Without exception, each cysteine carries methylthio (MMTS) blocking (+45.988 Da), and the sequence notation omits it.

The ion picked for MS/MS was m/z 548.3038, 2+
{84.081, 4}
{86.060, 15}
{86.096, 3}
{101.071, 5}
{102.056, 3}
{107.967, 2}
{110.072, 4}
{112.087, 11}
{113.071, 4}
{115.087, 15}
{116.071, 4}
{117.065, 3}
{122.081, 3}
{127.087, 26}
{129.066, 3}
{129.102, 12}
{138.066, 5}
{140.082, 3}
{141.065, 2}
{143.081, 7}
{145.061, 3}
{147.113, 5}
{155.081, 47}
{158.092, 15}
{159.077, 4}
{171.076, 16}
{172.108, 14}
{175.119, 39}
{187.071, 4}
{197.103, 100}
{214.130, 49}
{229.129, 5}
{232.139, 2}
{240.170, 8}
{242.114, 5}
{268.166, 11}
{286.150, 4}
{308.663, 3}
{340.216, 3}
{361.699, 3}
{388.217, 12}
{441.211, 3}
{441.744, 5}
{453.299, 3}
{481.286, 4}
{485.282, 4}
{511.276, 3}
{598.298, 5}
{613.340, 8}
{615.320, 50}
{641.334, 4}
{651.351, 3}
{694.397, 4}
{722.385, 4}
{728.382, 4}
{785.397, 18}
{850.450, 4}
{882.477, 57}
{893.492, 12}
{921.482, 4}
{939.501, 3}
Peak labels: 197.103: b2-NH3, 882.477: y10, 615.320: y7, 214.130: b2, 155.081: internal PG, 175.119: y1, 127.087: internal PG-CO, 171.076: internal P(+15.99)G, 115.087: internal AA-CO, 158.092: y1-NH3, 893.492: a11, 388.217: b9-H2O 2+, 268.166: internal PGL, 112.087: Imm-R-NH3, 143.081: internal AA, 242.114: internal P(+15.99)GA, 101.071: internal GA-CO, 441.744: y10 2+, 598.298: y7-NH3, 229.129: y2-NH3, 286.150: y3-NH3, 722.385: b8, 481.286: b5, 694.397: a8, 850.450: b10, 921.482: b11, 651.351: b7, 361.699: b8 2+, 511.276: y11-NH3 2+, 86.096: Imm-L/I, 453.299: a5, 441.211: internal P(+15.99)GAAGA, 129.066: internal GA
Peptide: GRPGLP(+15.99)GAAGAR (prob. 75%); alternatively anything else (prob. 25%)

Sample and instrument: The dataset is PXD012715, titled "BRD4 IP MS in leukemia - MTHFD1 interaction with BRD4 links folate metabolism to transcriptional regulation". In terms of species, the sample is from Homo sapiens. Sample conditions: material: nuclear extract of leukemia cells; treatment: IgG control pull-down; extract: BRD4 immunopurification, on-bead digest. The digestion used trypsin. Fragmentation by HCD; spectra measured on Q Exactive.